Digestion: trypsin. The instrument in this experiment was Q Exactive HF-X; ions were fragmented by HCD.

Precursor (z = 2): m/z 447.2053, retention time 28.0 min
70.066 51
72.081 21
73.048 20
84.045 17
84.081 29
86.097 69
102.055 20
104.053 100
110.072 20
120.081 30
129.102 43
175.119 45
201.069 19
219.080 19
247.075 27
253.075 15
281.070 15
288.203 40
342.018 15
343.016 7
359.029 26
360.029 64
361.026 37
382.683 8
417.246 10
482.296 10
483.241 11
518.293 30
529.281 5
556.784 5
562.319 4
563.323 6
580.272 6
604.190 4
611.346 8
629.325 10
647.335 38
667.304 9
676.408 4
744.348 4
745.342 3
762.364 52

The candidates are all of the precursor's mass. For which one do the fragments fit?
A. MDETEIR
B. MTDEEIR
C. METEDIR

A, sequence MDETEIR.

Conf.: secure, 99%
Identified fragments:
| m/z | ion |
|---|---|
| 84.045 | Imm-E-H2O |
| 86.097 | Imm-L/I |
| 102.055 | Imm-E |
| 104.053 | Imm-M |
| 175.119 | y1+ |
| 219.080 | a2+ |
| 247.075 | b2+ |
| 288.203 | y2+ |
| 417.246 | y3+ |
| 518.293 | y4+ |
| 629.325 | y5-H2O+ |
| 647.335 | y5+ |
| 744.348 | y6-H2O+ |
| 745.342 | y6-NH3+ |
| 762.364 | y6+ |